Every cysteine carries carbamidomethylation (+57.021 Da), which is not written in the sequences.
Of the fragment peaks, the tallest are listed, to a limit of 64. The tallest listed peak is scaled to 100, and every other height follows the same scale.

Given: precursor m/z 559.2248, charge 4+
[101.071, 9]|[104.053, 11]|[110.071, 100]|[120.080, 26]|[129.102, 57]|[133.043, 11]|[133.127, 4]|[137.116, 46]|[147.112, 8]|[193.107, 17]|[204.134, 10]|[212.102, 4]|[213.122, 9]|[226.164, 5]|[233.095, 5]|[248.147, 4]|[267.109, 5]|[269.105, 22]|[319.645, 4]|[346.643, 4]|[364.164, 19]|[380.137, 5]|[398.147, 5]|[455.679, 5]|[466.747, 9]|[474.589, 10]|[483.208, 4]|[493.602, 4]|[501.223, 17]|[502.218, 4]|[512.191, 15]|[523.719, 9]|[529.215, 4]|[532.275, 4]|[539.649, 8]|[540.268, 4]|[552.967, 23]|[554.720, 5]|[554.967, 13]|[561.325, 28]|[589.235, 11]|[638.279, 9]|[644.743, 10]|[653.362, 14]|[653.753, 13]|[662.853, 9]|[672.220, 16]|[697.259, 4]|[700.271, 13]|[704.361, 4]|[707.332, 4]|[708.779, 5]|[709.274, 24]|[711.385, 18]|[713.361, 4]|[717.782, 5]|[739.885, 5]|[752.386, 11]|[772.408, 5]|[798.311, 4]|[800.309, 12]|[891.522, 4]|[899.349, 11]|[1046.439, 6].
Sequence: HMENCKQEMFTCHHCGK
Reliability: 99%
Modified residues: only the fixed ones | Monoisotopic mass: 2232.8744 Da | Share of listed intensity explained: 62% | Bond coverage: 15 of 16 | From protein: Zinc finger protein 512 (ZNF512, Q96ME7) | Location: 188-204 | Measured neutral mass: 2232.870 Da
Ion assignments: immonium Q at 101.071, immonium M at 104.053, immonium H at 110.071, immonium F at 120.080, y(1)-H2O at 129.102, immonium C(cam) at 133.043, y(1) at 147.112, y(2) at 204.134, b(2) at 269.105, y(5)^2+ at 319.645, y(3) at 364.164, b(3)-H2O at 380.137, b(3) at 398.147, b(7)-H2O^2+ at 455.679, y(4)-H2O at 483.208, y(4) at 501.223, b(4) at 512.191, y(8)^2+ at 523.719, b(8)^2+ at 529.215, precursor-H2O^4+ at 554.720, precursor-NH3^4+ at 554.967, y(9)^2+ at 589.235, y(5) at 638.279, y(10)-H2O^2+ at 644.743, y(10)^2+ at 653.753, b(5) at 672.220, y(11)-H2O^2+ at 708.779, y(11)-NH3^2+ at 709.274, y(11)^2+ at 717.782, y(6) at 798.311, b(6) at 800.309, y(7) at 899.349, y(8) at 1046.439

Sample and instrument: This sample is of Homo sapiens origin. Sample conditions: extract: whole proteome; method: triplex SILAC (light/medium/heavy), basic reversed-phase fractionation, Q Exactive; silac mix: light lenalidomide 1 uM, medium lenalidomide 10 uM, heavy DMSO; fraction: 20. The proteins underwent trypsin digestion. Fragmentation method: HCD.